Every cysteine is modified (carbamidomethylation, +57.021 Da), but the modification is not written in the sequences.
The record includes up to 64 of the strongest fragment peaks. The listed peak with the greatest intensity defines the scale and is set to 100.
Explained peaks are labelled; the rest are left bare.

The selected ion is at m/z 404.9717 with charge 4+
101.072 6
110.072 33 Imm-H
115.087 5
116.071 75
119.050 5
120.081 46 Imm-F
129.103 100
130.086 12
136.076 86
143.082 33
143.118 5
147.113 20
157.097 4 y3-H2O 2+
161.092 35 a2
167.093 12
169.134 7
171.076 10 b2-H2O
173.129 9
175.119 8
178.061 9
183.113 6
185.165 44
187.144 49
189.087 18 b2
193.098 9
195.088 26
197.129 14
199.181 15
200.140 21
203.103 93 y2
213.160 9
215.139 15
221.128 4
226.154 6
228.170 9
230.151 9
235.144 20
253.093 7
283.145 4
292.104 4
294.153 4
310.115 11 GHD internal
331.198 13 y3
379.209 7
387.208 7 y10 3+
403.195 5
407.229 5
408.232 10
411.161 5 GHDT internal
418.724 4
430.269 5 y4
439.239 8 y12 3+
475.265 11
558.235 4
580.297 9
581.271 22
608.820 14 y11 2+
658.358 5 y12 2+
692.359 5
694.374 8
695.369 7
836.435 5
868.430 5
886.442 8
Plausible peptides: {"STLVGHDTFTKVKPS": "near certain"}
PTMs: none; Elemental formula: C72H117N19O23; Theoretical neutral mass: 1615.8570 Da; Cleavages seen: 7 of 14; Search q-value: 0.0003

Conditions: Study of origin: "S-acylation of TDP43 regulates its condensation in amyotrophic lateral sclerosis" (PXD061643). The origin of the sample is Homo sapiens. The sample: strain: SH-SY5Y; material: cells; genotype: TurboID-TDP43 wild type; extract: streptavidin pull-down. Proteolysis was carried out with trypsin. Acquisition: HCD on Q Exactive.